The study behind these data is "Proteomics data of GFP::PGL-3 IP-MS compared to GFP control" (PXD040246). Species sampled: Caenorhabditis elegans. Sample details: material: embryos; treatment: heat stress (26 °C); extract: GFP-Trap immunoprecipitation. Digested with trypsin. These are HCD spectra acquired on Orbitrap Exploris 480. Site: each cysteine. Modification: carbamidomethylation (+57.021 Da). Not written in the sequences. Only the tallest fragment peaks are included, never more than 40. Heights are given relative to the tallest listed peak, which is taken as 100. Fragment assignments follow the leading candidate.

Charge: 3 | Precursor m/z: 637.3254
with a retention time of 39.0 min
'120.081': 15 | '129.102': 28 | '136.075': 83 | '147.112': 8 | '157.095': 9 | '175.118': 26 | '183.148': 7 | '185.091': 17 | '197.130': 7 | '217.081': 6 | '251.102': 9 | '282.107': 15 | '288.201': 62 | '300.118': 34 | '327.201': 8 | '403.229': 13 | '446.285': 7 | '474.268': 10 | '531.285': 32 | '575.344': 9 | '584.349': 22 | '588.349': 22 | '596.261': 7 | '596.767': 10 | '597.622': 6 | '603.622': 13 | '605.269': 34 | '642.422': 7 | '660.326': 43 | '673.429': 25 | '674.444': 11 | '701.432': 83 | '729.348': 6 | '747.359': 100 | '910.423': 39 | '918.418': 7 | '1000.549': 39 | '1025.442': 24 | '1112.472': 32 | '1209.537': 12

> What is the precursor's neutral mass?
By the relation M = (m/z − 1.00728) × 3, M is 1908.954 Da.

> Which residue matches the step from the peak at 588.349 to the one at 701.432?
A gap of 113.083 fits leucine or isoleucine (L/I), residue mass 113.084.

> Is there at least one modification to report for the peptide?
Modifications to report: none.

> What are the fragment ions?
175.12	y1 +R
288.20	y2 +L
403.23	y3 +D
531.29	y4 +Q
660.33	y5 +E
747.36	y6 +S
910.42	y7 +Y
1025.44	y8 +D
1112.47	y9 +S
1209.54	y10 +P
605.27	y10²⁺
588.35	b6
701.43	b7 +L
1000.55	b10 +PSD
729.35	y6-H2O
596.26	y10-H2O²⁺
129.10	internal-VG-CO
157.10	internal-VG
185.09	internal-PS
217.08	internal-SE
251.10	internal-YS
282.11	internal-PSD-H2O
300.12	internal-PSD
327.20	internal-VGGL
120.08	imm. F
136.08	imm. Y
596.77	y10-H2O²⁺ M+1

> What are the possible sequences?
KVFVGGLPSDYSEQDLR
Posterior probability: 0.99